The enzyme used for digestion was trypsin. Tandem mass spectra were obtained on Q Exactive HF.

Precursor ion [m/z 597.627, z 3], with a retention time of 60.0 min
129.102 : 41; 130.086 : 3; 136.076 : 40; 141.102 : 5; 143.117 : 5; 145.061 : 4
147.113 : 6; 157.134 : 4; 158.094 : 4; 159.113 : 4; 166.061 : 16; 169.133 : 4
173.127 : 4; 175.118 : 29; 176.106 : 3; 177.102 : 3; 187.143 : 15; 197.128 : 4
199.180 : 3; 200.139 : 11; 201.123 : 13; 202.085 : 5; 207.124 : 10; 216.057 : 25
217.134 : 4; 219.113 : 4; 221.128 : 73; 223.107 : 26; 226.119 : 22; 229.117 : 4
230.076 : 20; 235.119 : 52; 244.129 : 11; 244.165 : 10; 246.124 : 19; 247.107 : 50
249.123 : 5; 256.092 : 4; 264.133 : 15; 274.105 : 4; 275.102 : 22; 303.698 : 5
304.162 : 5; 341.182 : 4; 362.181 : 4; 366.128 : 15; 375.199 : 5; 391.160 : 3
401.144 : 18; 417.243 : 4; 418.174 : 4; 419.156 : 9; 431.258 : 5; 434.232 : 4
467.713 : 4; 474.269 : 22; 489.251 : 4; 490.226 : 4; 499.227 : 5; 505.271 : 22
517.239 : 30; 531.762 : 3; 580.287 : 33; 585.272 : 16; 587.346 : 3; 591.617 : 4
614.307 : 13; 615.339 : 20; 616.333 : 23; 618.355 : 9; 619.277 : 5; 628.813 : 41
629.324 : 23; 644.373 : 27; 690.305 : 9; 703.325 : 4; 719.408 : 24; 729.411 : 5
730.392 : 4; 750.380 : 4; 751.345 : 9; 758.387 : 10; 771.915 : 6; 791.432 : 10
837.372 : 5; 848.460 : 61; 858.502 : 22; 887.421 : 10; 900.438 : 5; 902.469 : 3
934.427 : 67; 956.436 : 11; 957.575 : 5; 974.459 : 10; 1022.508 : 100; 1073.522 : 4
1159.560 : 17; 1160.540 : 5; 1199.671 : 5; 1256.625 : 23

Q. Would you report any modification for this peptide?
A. Yes, the peptide bears propionamide on C8.

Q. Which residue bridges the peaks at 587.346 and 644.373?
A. The step is 57.027; glycine (G) has residue mass 57.021 and matches it.

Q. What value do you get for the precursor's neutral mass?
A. With 1.00728 as the proton mass, (m/z − 1.00728) × 3 = 1789.859 Da.

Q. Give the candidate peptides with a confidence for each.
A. QYGSVPHC[+71.0371]GFGLGLER
Match probability: 90%
Other possibilities: none in contention

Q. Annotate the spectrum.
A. 136.076 = immonium Y | 158.094 = y1-NH3 | 175.118 = y1 | 226.119 = int. GSV-H2O | 244.129 = int. GSV | 264.133 = a2 | 275.102 = b2-NH3 | 304.162 = y2 | 341.182 = int. GSVP | 417.243 = y3 | 418.174 = b4-H2O | 419.156 = b4-NH3 | 474.269 = y4 | 517.239 = b5-H2O | 580.287 = y10++ | 587.346 = y5 | 591.617 = precursor-H2O+++ | 628.813 = y11++ | 644.373 = y6 | 750.380 = y14++ | 751.345 = b7-H2O | 791.432 = y7 | 848.460 = y8 | 1022.508 = y9 | 1159.560 = y10 | 1256.625 = y11

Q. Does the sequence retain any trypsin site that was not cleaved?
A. No missed cleavages.

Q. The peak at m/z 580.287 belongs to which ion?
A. Identity of m/z 580.287: y10++ - the last 10 residues (HCGFGLGLER), charge 2+.

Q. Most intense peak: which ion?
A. The peak at m/z 1022.508 is y9: the last 9 residues (CGFGLGLER), charge 1+.